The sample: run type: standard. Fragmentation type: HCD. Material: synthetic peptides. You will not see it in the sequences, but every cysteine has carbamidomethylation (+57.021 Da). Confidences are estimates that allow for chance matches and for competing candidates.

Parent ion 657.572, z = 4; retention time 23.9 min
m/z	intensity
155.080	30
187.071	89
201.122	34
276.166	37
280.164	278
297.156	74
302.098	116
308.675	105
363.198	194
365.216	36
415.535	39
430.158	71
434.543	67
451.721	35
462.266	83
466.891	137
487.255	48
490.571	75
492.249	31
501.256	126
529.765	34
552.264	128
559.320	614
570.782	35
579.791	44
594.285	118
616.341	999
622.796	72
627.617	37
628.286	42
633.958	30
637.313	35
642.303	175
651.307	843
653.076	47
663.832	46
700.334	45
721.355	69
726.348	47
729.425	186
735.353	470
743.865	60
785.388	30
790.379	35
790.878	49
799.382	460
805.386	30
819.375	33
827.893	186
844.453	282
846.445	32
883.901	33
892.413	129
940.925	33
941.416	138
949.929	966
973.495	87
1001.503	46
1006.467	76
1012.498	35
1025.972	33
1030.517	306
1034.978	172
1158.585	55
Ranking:
* RKEGGSETGVGEGGPAQGEDLGPVSTR: very strong
Mods: none | Molecular formula: C106H175N35O43 | Calculated mass: 2626.2583 Da | Intensity explained: 95% | Measured neutral mass: 2626.259 Da | Order not shown by the fragments: R1-G9, T26-R27
Assigned peaks: 616.341 = y6; 949.929 = b20(2+); 651.307 = b14(2+); 559.320 = y5; 735.353 = b16(2+); 799.382 = b17(2+); 1030.517 = y10; 844.453 = y8; 280.164 = y5(2+); 363.198 = y3; 827.893 = b18(2+); 729.425 = y7; 642.303 = b14-18(2+); 1034.978 = b22(2+); 941.416 = b20-17(2+); 466.891 = b15(3+); 892.413 = b19(2+); 552.264 = b18(3+); 501.256 = b10(2+); 594.285 = b12(2+); 302.098 = GED internal; 308.675 = y6(2+); 187.071 = EG internal; 973.495 = y9; 462.266 = y4; 1006.467 = b21(2+); 490.571 = b16(3+); 297.156 = PAQ internal; 622.796 = b13(2+); 430.158 = QGED internal; 434.543 = b14(3+); 1158.585 = y11; 790.878 = b17-18(2+) isotope; 487.255 = y9(2+); 653.076 = p-18(4+); 726.348 = b7-18; 1001.503 = b10; 663.832 = y13(2+); 579.791 = y11(2+); 415.535 = b13(3+); 276.166 = y2; 365.216 = y7(2+); 451.721 = b9(2+); 790.379 = b17-18(2+); 570.782 = y11-18(2+); 1012.498 = y10-18; 529.765 = b11(2+); 819.375 = b18-17(2+); 940.925 = b20-18(2+); 1025.972 = b22-18(2+); 883.901 = b19-17(2+); 492.249 = b10-18(2+); 155.080 = GP internal